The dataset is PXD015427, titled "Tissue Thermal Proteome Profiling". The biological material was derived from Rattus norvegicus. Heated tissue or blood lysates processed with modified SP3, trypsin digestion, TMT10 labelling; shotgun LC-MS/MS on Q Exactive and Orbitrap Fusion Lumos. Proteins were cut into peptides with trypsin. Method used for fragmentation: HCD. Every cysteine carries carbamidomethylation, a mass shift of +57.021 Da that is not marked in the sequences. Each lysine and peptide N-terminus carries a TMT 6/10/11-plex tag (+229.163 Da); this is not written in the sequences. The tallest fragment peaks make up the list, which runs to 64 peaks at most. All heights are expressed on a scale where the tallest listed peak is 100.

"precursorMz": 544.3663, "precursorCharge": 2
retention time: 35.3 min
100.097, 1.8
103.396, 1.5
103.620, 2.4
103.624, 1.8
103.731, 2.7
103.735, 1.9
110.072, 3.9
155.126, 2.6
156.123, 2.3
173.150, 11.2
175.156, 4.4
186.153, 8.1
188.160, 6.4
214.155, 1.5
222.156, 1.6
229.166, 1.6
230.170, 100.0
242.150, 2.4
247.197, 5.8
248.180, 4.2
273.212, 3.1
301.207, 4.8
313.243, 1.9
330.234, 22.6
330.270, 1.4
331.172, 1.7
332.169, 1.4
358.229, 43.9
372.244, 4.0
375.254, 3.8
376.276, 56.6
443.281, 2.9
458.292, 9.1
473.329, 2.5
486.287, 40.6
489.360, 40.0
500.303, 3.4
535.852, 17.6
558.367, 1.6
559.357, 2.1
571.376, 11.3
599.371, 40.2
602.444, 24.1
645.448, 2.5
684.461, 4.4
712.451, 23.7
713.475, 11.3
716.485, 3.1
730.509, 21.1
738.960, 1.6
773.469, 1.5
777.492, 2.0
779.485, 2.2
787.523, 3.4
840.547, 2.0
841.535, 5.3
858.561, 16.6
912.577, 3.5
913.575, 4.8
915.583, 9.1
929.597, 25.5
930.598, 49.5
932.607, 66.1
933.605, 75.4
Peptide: AAAGVLK, very strong, 99%
Molecular formula: C44[13C]8H92N10[15N]2O12 | Monoisotopic mass: 1086.7167 Da | Precursor mass error: +1.3 ppm | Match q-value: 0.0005 | Residues the ladder does not order: none
Matched peaks: cleaved tag 230.170 | a(1) 273.212 | b(1) 301.207 | b(2) 372.244 | y(1) 376.276 | b(3) 443.281 | y(2) 489.360 | b(4) 500.303 | prec-NH3 2+ 535.852 | a(5) 571.376 | b(5) 599.371 | y(4) 645.448 | a(6) 684.461 | b(6) 712.451 | y(5) 716.485 | y(6) 787.523